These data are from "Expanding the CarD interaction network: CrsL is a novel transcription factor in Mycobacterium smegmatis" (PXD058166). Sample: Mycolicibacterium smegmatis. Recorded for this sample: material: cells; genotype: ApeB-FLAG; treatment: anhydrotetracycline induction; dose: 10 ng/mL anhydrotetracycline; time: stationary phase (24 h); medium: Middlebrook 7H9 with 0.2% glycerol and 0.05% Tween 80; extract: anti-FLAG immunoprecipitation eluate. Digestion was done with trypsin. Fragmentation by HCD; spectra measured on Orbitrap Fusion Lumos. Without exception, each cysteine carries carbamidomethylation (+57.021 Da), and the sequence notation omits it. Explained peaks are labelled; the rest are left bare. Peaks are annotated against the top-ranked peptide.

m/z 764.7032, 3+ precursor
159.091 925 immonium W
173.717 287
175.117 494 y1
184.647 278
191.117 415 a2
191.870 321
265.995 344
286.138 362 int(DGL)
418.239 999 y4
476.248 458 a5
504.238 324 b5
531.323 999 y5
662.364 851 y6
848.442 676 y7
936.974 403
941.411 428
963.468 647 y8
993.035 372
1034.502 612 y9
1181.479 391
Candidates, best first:
  AFDGLPALSADEAADWMITAAR (confidence 0.90)
PTMs: none; Molecular formula: C101H154N26O33S; Monoisotopic mass: 2291.0892 Da; Precursor mass error: -0.6 ppm; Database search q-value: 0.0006; Source protein: Short-chain dehydrogenase/reductase SDR (MSMEI_1041, I7G2Y6); Protein positions: 235-256; Protein's organism: Mycolicibacterium smegmatis; Measured neutral mass: 2291.088 Da; Order not shown by the fragments: A1-L5, P6-A13, T19-A21